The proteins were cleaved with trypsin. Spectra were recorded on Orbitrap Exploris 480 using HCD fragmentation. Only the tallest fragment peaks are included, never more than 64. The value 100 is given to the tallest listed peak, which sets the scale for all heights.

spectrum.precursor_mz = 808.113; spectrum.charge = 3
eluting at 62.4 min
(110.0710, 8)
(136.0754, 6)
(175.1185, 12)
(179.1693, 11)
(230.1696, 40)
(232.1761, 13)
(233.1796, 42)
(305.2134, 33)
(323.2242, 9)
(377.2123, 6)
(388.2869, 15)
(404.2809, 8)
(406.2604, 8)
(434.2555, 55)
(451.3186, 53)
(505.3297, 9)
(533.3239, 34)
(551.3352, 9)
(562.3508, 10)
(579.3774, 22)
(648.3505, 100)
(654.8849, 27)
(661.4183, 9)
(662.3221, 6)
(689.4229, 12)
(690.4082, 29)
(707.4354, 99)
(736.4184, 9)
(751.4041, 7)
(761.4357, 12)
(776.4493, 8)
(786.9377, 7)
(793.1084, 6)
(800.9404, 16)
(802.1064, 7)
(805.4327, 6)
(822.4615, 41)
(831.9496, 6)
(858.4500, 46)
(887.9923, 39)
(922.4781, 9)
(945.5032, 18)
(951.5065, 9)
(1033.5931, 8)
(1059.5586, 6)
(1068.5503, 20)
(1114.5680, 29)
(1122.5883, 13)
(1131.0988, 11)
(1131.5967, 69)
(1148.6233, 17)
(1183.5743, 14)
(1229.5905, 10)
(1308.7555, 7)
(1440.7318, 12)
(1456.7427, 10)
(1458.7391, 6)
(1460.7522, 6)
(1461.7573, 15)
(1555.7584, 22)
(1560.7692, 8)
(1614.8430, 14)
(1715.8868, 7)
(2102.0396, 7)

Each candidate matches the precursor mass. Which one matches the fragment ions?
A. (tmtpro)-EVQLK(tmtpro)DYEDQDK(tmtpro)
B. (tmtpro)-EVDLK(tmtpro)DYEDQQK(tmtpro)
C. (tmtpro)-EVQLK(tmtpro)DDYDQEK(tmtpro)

Selected: B, (tmtpro)-EVDLK(tmtpro)DYEDQQK(tmtpro).

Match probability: 99%
What each peak is: 136.0754 -> immonium Y, 305.2134 -> tag ion, 406.2604 -> a1, 434.2555 -> b1, 451.3186 -> y1, 505.3297 -> a2, 533.3239 -> b2, 562.3508 -> y2-17, 579.3774 -> y2, 648.3505 -> b3, 654.8849 -> b6^2, 661.4183 -> int DLK(tmtpro), 689.4229 -> y3-18, 690.4082 -> y3-17, 707.4354 -> y3, 736.4184 -> b7^2, 761.4357 -> b4, 776.4493 -> int DLK(tmtpro)D, 800.9404 -> b8^2, 802.1064 -> precursor-18^3, 805.4327 -> y4-17, 822.4615 -> y4, 858.4500 -> b9^2, 887.9923 -> y9^2, 922.4781 -> b10^2, 945.5032 -> y10^2, 951.5065 -> y5, 1114.5680 -> y6, 1229.5905 -> y7, 1308.7555 -> b6, 1715.8868 -> b9